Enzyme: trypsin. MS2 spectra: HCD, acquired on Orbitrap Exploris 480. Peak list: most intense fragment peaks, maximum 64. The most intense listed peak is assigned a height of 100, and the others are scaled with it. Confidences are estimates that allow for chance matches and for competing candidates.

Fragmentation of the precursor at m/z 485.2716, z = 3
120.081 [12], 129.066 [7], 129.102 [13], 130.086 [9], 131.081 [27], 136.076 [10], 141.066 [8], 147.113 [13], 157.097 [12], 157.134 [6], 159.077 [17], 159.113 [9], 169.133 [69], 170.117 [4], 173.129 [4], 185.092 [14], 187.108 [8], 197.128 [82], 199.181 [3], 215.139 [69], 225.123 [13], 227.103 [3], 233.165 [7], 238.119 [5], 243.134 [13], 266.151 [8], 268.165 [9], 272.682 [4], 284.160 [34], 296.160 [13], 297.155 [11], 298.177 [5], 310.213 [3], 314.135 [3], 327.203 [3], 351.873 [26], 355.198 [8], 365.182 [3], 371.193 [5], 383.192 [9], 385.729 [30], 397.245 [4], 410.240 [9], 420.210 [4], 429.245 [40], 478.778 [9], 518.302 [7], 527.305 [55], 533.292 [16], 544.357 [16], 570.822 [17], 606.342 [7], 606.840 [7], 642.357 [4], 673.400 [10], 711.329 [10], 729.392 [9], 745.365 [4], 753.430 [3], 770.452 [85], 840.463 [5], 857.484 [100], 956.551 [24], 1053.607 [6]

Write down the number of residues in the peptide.
Residue count: 13.

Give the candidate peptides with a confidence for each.
ELASPVSPELRQK, probability 0.99

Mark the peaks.
mz,ion
147.113,y1 +K
544.357,y4 +LRQ
272.682,y4(2+)
673.400,y5 +E
770.452,y6 +P
385.729,y6(2+)
857.484,y7 +S
429.245,y7(2+)
956.551,y8 +V
478.778,y8(2+)
1053.607,y9 +P
527.305,y9(2+)
570.822,y10(2+) +S
606.342,y11(2+) +A
243.134,b2 +EL
129.102,y1-H2O
130.086,y1-NH3
753.430,y6-NH3
840.463,y7-NH3
518.302,y9-H2O(2+)
225.123,b2-H2O
296.160,b3-H2O
383.192,b4-H2O
215.139,a2
131.081,internal-AS-CO
141.066,internal-AS-H2O
157.097,internal-SP-CO
159.077,internal-AS
159.113,internal-VS-CO
169.133,internal-PV-CO
185.092,internal-SP
187.108,internal-VS
197.128,internal-PV
227.103,internal-PE
266.151,internal-SPV-H2O
284.160,internal-SPV
314.135,internal-SPE
355.198,internal-ASPV
371.193,internal-SPVS
606.840,y11(2+) M+1